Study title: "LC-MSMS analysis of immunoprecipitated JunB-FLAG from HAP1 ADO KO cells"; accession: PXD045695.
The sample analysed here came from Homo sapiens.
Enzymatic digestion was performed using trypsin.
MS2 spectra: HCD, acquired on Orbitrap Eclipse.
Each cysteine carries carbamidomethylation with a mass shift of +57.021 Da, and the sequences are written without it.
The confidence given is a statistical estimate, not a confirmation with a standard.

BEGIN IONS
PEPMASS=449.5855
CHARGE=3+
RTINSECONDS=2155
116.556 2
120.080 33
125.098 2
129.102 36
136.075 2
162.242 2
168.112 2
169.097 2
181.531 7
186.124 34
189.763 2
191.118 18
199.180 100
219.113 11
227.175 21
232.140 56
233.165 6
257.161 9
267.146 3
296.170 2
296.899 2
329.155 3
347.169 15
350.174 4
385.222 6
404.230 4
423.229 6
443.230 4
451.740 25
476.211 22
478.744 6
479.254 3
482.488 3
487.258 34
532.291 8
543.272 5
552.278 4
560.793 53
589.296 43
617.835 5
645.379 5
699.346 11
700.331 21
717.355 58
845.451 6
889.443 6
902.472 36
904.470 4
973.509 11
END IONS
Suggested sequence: LIFAGKQLEDGR
Posterior probability: 0.99
Mass error: -0.5 ppm
Share of listed intensity explained: 85%
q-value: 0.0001
Observed mass: 1345.735 Da
Peak labels: [(120.08, "Imm-F"), (186.12, "int GK"), (191.12, "int FA-CO"), (199.18, "a2+"), (219.11, "int FA"), (227.18, "b2+"), (232.14, "y2+"), (257.16, "int KQ"), (329.16, "y3-H2O+"), (347.17, "y3+"), (350.17, "y6-H2O++"), (385.22, "int AGKQ"), (404.23, "int FAGK"), (423.23, "y7++"), (443.23, "y8-NH3++"), (451.74, "y8++"), (476.21, "y4+"), (478.74, "y9-NH3++"), (487.26, "y9++"), (552.28, "y10-NH3++"), (560.79, "y10++"), (589.30, "y5+"), (699.35, "y6-H2O+"), (700.33, "y6-NH3+"), (717.36, "y6+"), (845.45, "y7+"), (902.47, "y8+"), (973.51, "y9+")]